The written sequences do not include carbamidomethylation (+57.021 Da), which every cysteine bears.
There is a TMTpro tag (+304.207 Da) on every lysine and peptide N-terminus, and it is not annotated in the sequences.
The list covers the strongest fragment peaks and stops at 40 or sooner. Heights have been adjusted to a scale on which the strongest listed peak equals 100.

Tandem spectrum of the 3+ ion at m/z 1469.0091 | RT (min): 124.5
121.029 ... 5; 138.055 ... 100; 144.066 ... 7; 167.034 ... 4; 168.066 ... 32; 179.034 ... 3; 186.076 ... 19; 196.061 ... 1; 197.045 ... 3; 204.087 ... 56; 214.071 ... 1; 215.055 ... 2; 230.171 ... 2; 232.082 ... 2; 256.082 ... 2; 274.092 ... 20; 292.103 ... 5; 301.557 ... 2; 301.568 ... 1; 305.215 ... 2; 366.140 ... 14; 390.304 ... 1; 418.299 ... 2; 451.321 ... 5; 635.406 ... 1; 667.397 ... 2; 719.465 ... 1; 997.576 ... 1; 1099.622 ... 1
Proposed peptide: no confident match

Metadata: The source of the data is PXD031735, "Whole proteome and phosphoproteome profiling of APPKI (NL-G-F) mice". Source organism: Mus musculus. The sample: material: brain. Proteins were subjected to digestion with trypsin. The mass spectrometer used was Q Exactive HF, with HCD as the fragmentation method.